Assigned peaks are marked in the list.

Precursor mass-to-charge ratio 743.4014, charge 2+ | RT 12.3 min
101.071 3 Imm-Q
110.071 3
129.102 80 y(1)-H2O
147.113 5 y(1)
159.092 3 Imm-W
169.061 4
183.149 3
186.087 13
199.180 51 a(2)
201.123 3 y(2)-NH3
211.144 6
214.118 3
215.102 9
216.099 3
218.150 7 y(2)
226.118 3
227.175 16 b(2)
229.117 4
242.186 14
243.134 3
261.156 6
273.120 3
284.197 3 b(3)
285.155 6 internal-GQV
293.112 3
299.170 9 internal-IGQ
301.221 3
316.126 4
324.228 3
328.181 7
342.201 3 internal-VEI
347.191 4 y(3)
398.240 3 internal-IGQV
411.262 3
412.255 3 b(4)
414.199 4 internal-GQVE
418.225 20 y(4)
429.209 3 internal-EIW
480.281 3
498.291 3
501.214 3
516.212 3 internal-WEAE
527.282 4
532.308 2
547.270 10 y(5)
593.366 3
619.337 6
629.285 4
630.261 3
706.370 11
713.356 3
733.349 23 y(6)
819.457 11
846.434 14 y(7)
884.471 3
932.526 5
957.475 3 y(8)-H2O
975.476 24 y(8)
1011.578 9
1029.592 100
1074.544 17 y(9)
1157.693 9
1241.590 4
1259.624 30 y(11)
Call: LIGQVEIWEAEAK
Confidence: very strong, 99%
Molecular formula: C68H108N16O21; Theoretical neutral mass: 1484.7875 Da; Precursor error: +0.5 ppm; Intensity explained: 55%; Observed mass: 1484.788 Da; Stretches of unproven order: none

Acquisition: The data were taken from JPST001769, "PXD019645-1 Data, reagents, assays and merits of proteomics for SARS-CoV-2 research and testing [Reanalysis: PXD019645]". The proteins underwent trypsin digestion. Which instrument? Orbitrap Fusion Lumos.